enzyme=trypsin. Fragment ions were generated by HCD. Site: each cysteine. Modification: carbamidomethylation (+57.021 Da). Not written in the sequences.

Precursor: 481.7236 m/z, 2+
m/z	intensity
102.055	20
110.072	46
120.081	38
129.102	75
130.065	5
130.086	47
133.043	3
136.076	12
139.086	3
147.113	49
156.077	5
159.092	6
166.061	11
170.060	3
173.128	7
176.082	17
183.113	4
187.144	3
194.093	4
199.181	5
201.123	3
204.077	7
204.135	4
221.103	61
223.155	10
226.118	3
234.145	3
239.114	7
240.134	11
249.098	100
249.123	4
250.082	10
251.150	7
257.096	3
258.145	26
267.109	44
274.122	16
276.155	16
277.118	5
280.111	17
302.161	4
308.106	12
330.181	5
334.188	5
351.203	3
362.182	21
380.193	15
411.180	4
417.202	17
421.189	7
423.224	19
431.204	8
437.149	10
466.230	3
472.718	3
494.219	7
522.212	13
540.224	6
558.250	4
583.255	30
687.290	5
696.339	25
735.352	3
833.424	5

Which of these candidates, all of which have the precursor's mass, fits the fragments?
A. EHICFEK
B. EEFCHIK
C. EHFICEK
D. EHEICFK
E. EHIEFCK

It is A, EHICFEK. Matching the b and y ions to the spectrum gives 10 for A, 2 for B, 6 for C, 4 for D and 6 for E.

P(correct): 99%
Peak identities: 249.098 [b2-H2O]; 129.102 [y1-H2O]; 147.113 [y1]; 130.086 [y1-NH3]; 110.072 [imm(H)]; 267.109 [b2]; 120.081 [imm(F)]; 583.255 [y4]; 258.145 [y2-H2O]; 696.339 [y5]; 362.182 [b3-H2O]; 102.055 [a1]; 423.224 [y3]; 417.202 [y6 2+]; 280.111 [internal-CF-CO]; 276.155 [y2]; 274.122 [internal-IC]; 380.193 [b3]; 522.212 [b4-H2O]; 308.106 [internal-CF]; 223.155 [internal-HI-CO]; 437.149 [internal-CFE]; 251.150 [internal-HI]; 239.114 [a2]; 421.189 [internal-ICF]; 540.224 [b4]; 277.118 [internal-FE]; 687.290 [b5]; 249.123 [internal-FE-CO]; 558.250 [internal-HICF]; 411.180 [internal-HIC]; 133.043 [imm(C(cam))]; 472.718 [p-H2O 2+]